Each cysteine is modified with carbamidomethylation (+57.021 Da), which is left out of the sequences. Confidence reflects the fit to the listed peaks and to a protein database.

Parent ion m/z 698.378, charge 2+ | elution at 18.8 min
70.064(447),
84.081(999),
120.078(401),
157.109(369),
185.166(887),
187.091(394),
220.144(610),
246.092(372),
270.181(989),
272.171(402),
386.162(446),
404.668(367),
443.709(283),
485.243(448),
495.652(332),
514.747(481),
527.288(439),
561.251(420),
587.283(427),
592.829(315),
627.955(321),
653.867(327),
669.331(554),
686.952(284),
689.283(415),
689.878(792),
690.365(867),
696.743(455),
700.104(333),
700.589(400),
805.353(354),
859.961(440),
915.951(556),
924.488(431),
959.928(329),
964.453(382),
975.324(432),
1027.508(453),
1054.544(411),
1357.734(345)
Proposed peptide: NPICALGERLPR
Certainty: high, 90%
Chemical formula: C59H102N20O17S; Theoretical neutral mass: 1394.7453 Da; Share of listed intensity explained: 20%; Cleavages seen: 3 of 11; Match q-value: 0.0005; Source protein: Ciliary microtubule inner protein 2A (CIMIP2A, F6ZE89); Position in protein: 257-268; Stretches of unproven order: N1-P2, I3-L6, G7-L10, P11-R12
Explained peaks: {"70.064": "imm(P)", "157.109": "y1-H2O", "272.171": "y2", "527.288": "y9-H2O++", "592.829": "y10++", "669.331": "b6", "689.878": "prec-NH3++", "1054.544": "y9-NH3"}

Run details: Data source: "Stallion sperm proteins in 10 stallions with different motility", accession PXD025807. Organism(s): Equus caballus. Experimental condition: material: spermatozoa; method: reversed-phase UHPLC, positive ESI, Q-TOF, auto MS/MS, label-free. Proteins were digested with trypsin. The spectra were recorded with CID fragmentation.